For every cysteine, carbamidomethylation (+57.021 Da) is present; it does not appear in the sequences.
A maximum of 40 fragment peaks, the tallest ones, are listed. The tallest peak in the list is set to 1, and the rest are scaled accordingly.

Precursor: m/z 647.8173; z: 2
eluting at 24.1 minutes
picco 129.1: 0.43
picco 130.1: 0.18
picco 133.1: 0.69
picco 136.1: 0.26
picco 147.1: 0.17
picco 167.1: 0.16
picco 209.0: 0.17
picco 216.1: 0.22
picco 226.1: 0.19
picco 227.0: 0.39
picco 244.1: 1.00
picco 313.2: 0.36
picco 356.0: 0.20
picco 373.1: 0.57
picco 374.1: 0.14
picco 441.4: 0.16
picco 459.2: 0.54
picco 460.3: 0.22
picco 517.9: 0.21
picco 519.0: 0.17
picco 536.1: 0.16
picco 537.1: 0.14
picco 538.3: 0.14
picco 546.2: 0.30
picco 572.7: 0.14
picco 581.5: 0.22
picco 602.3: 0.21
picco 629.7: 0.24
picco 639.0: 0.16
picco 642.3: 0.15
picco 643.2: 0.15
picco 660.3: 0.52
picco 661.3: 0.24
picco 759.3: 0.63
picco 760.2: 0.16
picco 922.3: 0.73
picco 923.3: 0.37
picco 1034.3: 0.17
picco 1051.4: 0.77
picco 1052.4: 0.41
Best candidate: DQEYVNSPSKK 0.99
Theoretical neutral mass: 1293.6201 Da | Precursor error: -0.0 ppm | Intensity explained: 73% | Bonds covered: 7 of 10 | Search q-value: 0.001 | Protein: guanylate cyclase (PBANKA_0910300, A0A509ALT1) | Measured neutral mass: 1293.620 Da | Residues the ladder does not order: D1-Q2, P8-K10
Assignments:
* 147.1 = y(1)
* 459.2 = y(4)
* 546.2 = y(5)
* 660.3 = y(6)
* 759.3 = y(7)
* 922.3 = y(8)
* 1051.4 = y(9)
* 244.1 = b(2)
* 373.1 = b(3)
* 536.1 = b(4)
* 129.1 = y(1)-H2O
* 642.3 = y(6)-H2O
* 1034.3 = y(9)-NH3
* 226.1 = b(2)-H2O
* 227.0 = b(2)-NH3
* 356.0 = b(3)-NH3
* 216.1 = a(2)
* 639.0 = parent-H2O²⁺
* 136.1 = immonium Y
* 374.1 = b(3) 13C
* 460.3 = y(4) 13C
* 661.3 = y(6) 13C
* 760.2 = y(7) 13C
* 923.3 = y(8) 13C
* 1052.4 = y(9) 13C

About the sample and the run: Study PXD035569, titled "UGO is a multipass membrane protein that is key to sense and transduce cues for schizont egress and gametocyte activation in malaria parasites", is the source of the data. Biological source: Plasmodium berghei ANKA. The sample: strain: ANKA; material: purified gametocytes; extract: co-immunoprecipitation, on-bead trypsin digest. The digestion used trypsin. Instrument used: Orbitrap Fusion Lumos. Expect fragment mass errors of up to 0.5 m/z.